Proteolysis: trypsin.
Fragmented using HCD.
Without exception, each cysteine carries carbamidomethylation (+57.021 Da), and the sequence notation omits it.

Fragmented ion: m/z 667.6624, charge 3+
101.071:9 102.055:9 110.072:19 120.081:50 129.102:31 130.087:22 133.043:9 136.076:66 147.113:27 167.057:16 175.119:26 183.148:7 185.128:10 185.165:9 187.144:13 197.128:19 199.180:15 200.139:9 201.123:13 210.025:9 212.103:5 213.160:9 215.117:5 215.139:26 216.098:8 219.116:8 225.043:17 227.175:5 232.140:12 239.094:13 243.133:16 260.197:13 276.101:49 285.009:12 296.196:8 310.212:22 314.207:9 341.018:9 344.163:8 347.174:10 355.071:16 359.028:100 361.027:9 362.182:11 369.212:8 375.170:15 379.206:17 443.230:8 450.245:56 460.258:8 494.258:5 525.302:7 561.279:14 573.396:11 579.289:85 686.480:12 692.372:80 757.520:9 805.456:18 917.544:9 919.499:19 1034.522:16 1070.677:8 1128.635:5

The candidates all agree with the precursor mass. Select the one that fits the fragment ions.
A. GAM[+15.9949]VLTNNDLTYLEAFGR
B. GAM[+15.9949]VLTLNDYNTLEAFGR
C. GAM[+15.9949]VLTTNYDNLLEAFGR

The answer is C, GAM[+15.9949]VLTTNYDNLLEAFGR.

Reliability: near certain
Peak annotations: y1 175.119, y2 232.140, y3 379.206, y4 450.245, y5 579.289, y6 692.372, y7 805.456, y8 919.499, y8++ 460.258, y9 1034.522, b3 276.101, b4 375.170, y2-NH3 215.117, y3-NH3 362.182, y5-H2O 561.279, b3-CH4SO 212.103, b6-CH4SO 525.302, a2 101.071, a4 347.174, VL-CO internal 185.165, LT-CO internal 187.144, LT-H2O internal 197.128, LL-CO internal 199.180, VL internal 213.160, LT internal 215.139, TN internal 216.098, LL internal 227.175, LE internal 243.133, VLT-H2O internal 296.196, VLT internal 314.207, imm(E) 102.055, imm(F) 120.081, imm(Y) 136.076